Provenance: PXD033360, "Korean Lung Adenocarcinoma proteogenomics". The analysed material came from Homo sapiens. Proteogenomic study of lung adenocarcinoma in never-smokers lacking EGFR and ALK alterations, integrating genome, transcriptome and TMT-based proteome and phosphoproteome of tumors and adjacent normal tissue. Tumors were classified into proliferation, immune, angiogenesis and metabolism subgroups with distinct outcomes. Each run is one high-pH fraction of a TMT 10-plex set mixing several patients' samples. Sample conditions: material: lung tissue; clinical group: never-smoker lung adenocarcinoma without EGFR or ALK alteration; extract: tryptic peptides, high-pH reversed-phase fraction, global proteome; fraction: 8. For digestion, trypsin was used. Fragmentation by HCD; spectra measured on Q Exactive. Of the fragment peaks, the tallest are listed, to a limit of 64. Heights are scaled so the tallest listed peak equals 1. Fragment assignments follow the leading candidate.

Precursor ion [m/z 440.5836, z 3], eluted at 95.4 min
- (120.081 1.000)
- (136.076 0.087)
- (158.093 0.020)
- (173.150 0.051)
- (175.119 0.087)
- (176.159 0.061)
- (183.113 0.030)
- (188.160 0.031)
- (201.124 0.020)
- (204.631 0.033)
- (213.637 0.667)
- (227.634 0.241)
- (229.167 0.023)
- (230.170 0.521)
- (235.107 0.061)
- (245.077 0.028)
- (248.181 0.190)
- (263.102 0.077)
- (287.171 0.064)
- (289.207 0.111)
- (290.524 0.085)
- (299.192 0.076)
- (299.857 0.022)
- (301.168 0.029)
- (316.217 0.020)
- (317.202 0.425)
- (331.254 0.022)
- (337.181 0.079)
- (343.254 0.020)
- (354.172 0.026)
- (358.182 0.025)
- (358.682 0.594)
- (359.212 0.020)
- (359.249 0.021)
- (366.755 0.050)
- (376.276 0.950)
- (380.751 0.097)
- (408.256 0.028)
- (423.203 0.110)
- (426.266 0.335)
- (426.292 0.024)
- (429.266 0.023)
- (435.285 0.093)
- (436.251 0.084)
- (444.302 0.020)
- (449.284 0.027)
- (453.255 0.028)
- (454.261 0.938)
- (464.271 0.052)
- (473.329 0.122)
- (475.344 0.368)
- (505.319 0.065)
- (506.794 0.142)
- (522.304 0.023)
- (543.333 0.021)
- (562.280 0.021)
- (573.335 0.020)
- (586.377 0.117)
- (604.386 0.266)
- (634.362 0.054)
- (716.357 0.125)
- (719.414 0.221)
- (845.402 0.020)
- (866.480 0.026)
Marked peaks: {"y(1)+": 376.28, "y(2)+": 475.34, "y(3)+": 604.39, "y(4)+": 719.41, "y(5)+": 866.48, "b(1)+": 317.20, "b(2)+": 454.26, "b(2)++": 227.63, "b(3)++": 301.17, "b(4)+": 716.36, "b(4)++": 358.68, "b(5)+": 845.40, "b(5)++": 423.20, "y(1)-NH3+": 359.25, "y(3)-H2O+": 586.38, "b(2)-H2O+": 436.25, "a(1)+": 289.21, "a(2)+": 426.27, "a(3)+": 573.34, "FD-CO internal": 235.11, "DE internal": 245.08, "FD internal": 263.10, "imm F": 120.08, "whole tag": 230.17}
Suggested sequence: [+229.1629]-SHFDEVK[+229.1629], probability 99%
Modified residues: a TMT 6/10/11-plex tag on the N-terminus and a TMT 6/10/11-plex tag on K7
Precursor error: +0.2 ppm
Intensity explained: 72%
Bond coverage: 6 of 6
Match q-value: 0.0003
Source protein: Serine-protein kinase ATM (ATM, Q13315)
Position in protein: 1263-1269
Taxon: Homo sapiens
Observed mass: 1318.729 Da